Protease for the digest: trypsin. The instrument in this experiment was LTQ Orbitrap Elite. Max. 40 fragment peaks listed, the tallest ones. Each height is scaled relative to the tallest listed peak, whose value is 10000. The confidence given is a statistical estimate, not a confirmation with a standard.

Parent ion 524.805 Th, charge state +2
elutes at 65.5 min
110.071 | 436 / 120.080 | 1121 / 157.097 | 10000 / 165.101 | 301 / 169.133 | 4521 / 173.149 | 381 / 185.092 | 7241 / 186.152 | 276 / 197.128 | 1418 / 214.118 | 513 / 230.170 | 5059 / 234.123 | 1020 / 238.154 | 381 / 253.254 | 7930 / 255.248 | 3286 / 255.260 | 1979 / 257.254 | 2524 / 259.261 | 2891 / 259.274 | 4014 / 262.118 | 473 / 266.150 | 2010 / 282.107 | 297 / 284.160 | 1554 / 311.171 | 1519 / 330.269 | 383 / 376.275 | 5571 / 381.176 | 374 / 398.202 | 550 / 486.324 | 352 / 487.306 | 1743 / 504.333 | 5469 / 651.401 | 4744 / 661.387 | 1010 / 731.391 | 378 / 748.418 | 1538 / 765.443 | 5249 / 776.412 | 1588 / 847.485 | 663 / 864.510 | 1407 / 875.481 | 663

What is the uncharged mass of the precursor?
In daltons, 1047.595, from (m/z − 1.00728) × 2.

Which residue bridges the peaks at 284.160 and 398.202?
The residue matching the gap of 114.042 is asparagine (N), residue mass 114.043.

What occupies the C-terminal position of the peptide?
The residue is lysine (K).

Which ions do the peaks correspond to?
  120.080 imm F
  157.097 a2
  169.133 internal-PV-CO
  185.092 b2
  197.128 internal-PV
  214.118 internal-VN
  230.170 whole tag
  234.123 internal-NF-CO
  262.118 internal-NF
  266.150 b3-H2O
  284.160 b3
  311.171 internal-PVN
  376.275 y1
  381.176 b4-NH3
  398.202 b4
  486.324 y2-H2O
  487.306 y2-NH3
  504.333 y2
  651.401 y3
  748.418 y4-NH3
  765.443 y4
  847.485 y5-NH3
  864.510 y5

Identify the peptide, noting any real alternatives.
SPVNFQK(+229.16)
Certainty: near certain, 99%

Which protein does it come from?
Transgelin-like protein-6 (A0A0K0YB42), residues 83 to 89; number of other genes with the same peptide: 2.

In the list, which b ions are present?
b2, b3 and b4.

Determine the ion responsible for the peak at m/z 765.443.
That peak, m/z 765.443, is y4: the last 4 residues (NFQK), charge 1+.